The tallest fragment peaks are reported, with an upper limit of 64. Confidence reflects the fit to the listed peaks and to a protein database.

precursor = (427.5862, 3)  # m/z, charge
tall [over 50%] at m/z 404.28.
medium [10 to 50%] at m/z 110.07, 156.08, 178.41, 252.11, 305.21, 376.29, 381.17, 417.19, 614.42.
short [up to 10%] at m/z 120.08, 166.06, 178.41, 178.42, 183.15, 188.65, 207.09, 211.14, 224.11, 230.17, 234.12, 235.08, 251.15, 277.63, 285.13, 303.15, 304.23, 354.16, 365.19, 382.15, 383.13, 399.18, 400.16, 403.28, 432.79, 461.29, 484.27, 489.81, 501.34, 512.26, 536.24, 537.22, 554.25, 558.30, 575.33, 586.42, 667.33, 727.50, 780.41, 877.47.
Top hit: [+304.2071]-VPLLHNFH, 0.99
Chemical formula: C55[13C]7H94N14[15N]2O13; Calculated monoisotopic mass: 1279.7362 Da; Precursor error: +0.5 ppm; Share of listed intensity explained: 81%; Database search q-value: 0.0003; Protein's organism: Homo sapiens; Measured neutral mass: 1279.737 Da; Specificity: one end was not made by the enzyme; Order taken from the database: none
Assigned peaks:
m/z 110.07: immonium H
m/z 120.08: immonium F
m/z 156.08: y1
m/z 183.15: int PL-CO
m/z 211.14: int PL
m/z 224.11: int HN-CO
m/z 251.15: int LH
m/z 252.11: int HN
m/z 277.63: y4^2
m/z 285.13: y2-H2O
m/z 303.15: y2
m/z 305.21: intact tag
m/z 365.19: int LHN
m/z 376.29: a1
m/z 399.18: y3-H2O
m/z 400.16: y3-NH3
m/z 404.28: b1
m/z 417.19: y3
m/z 432.79: b5^2
m/z 461.29: int PLLH
m/z 489.81: b6^2
m/z 501.34: b2
m/z 512.26: int LHNF
m/z 536.24: y4-H2O
m/z 537.22: y4-NH3
m/z 554.25: y4
m/z 575.33: int PLLHN
m/z 586.42: a3
m/z 614.42: b3
m/z 667.33: y5
m/z 727.50: b4
m/z 780.41: y6
m/z 877.47: y7

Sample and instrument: Source organism: Homo sapiens. Sample conditions: strain: HCT116; material: cell lysate; extract: soluble fraction after 48-58 °C heat gradient; multiplexed treatments: water control, O-acetyl-ADP-ribose, ADP-ribose, nicotinamide, NAD, AMP (1 mM each). enzyme=trypsin. Peptides were fragmented with HCD and the spectra were recorded on Orbitrap Fusion Lumos.